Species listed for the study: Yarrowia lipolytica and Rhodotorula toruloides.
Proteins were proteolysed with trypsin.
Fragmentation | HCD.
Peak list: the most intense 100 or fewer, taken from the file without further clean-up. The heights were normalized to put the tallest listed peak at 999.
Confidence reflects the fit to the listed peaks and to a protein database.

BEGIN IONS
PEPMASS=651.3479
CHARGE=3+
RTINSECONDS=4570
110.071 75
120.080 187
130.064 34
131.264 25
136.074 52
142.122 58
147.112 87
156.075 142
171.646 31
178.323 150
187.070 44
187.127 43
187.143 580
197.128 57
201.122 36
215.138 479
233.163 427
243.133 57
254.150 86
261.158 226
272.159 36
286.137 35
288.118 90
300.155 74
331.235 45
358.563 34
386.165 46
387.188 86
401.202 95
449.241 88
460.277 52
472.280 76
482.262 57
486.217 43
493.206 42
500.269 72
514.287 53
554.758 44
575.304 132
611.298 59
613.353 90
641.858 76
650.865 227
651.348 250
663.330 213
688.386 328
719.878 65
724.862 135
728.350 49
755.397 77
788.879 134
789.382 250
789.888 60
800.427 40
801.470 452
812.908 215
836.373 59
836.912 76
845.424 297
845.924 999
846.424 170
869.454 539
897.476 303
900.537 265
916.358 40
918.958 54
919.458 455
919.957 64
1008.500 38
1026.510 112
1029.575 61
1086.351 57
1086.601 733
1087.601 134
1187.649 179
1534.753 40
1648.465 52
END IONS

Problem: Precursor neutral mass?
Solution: 1951.022 Da; that is (m/z − 1.00728) times 3.

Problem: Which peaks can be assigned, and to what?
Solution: 147.112 is y1, 800.427 is y7, 897.476 is y8, 449.241 is y8(2+), 1026.510 is y9, 663.330 is y12(2+), 719.878 is y13(2+), 755.397 is y14(2+), 812.908 is y15(2+), 869.454 is y16(2+), 215.138 is b2, 514.287 is b5, 300.155 is y5-NH3(2+), 1008.500 is y9-H2O, 197.128 is b2-H2O, 187.143 is a2, 651.348 is p(3+)

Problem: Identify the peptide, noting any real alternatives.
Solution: TLLDAIDAIEPPSRPTDK (confidence 99%)